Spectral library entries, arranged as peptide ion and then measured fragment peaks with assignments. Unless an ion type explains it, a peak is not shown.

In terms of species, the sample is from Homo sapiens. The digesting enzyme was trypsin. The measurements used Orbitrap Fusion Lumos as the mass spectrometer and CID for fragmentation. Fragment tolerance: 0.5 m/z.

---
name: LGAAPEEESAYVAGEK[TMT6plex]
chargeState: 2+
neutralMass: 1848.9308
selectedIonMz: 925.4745
masses: [313.1, 376.3, 505.3, 562.3, 563.4, 633.3, 634.2, 732.4, 733.4, 769.8, 797.4, 805.0, 895.5, 896.4, 955.4, 966.5, 1053.5, 1118.5, 1182.5, 1183.4, 1271.6, 1288.5, 1311.5]
heights: [7.7, 36.2, 16.1, 70.5, 33.3, 100.0, 36.8, 62.2, 29.0, 71.1, 5.0, 15.5, 42.8, 30.7, 8.1, 13.1, 27.8, 7.3, 16.1, 12.1, 6.3, 10.6, 5.0]
ion: ["b4", "y1", "y2", "y3", "y3 isotope", "y4", "y4 isotope", "y5", "y5 isotope", "y12++", "b8", "y13++", "y6", "y6 isotope", "b10", "y7", "y8", "b11", "y9", "y9 isotope", "b13-NH3", "b13", "y10"]
Posterior probability: 99%